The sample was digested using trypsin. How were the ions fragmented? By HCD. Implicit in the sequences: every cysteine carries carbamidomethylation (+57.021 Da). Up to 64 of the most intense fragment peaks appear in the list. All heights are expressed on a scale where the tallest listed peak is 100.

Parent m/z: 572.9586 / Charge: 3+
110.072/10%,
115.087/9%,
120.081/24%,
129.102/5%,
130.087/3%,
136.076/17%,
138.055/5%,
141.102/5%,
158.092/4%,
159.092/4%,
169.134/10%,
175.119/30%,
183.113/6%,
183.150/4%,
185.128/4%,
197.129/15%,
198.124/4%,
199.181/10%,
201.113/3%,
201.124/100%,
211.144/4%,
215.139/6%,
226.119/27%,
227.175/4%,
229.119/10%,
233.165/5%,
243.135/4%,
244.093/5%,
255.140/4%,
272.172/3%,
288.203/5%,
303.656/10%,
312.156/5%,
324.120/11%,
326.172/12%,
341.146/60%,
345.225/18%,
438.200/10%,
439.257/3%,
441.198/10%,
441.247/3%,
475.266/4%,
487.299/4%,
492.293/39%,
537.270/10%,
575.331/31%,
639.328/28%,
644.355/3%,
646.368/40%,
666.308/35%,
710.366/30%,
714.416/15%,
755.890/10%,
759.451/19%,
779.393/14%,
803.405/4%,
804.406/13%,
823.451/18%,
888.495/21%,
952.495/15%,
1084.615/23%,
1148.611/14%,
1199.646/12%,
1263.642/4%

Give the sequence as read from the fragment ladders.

Precursor (3+) at m/z 572.9586: neutral mass 1715.854 Da.

y ladder, read from the C-terminal end, beginning with water plus a proton (19.018):
y1 175.119: +156.101 = R
y2 288.203: +113.084 = L/I
y3 345.225: +57.022 = G
y4 492.293: +147.068 = F
y5 639.328: +147.035 = M(+15.99)
y6 710.366: +71.038 = A
y7 823.451: +113.085 = L/I
y8 952.495: +129.044 = E
y10 1148.611: +196.116 = a mass that would fit P + V
y11 1263.642: +115.031 = D
Subtracting the last y ion from MH+: 453.22 = an unread stretch

The b ladder begins at 1.007 (a proton) and is read from the N-terminus:
b2 229.119: +228.112 = a mass that would fit D + L/I, or E + V, or M + P
b3 326.172: +97.053 = P
b ion 666.308: +340.136 = an unread stretch

The complement of y 1263.642 lies 128.05 from b 326.172: Q
The complement of y 1148.611 lies 97.05 from b 666.308: P
The complement of y 952.495 lies 99.07 from b 666.308: V

These steps get as far as <228.112>PQDPVELAM[Oxidation]FGLR, leaving the gaps open. Read L as L or I.

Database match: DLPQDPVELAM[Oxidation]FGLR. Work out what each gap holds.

DL weighs 228.111, for the gap of 228.112.
Its calculated mass is 1715.855 Da, and the precursor gives 1715.854.

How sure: confident
What each peak is: 175.119 (y1), 288.203 (y2), 345.225 (y3), 492.293 (y4), 639.328 (y5), 710.366 (y6), 823.451 (y7), 952.495 (y8), 1148.611 (y10), 1263.642 (y11), 229.119 (b2), 326.172 (b3), 666.308 (b6), 158.092 (y1-17), 475.266 (y4-17), 575.331 (y5-64), 646.368 (y6-64), 759.451 (y7-64), 888.495 (y8-64), 1084.615 (y10-64), 1199.646 (y11-64), 201.124 (a2), 169.134 (int PV-28), 183.150 (int LP-28), 185.128 (int LA), 197.129 (int PV), 198.124 (int PQ-28), 211.144 (int LP), 215.139 (int EL-28), 226.119 (int PQ), 243.135 (int EL), 244.093 (int QD), 312.156 (int DPV), 341.146 (int PQD), 438.200 (int PQDP), 439.257 (int PVEL), 441.198 (int DPVE), 537.270 (int PQDPV), 120.081 (immonium F)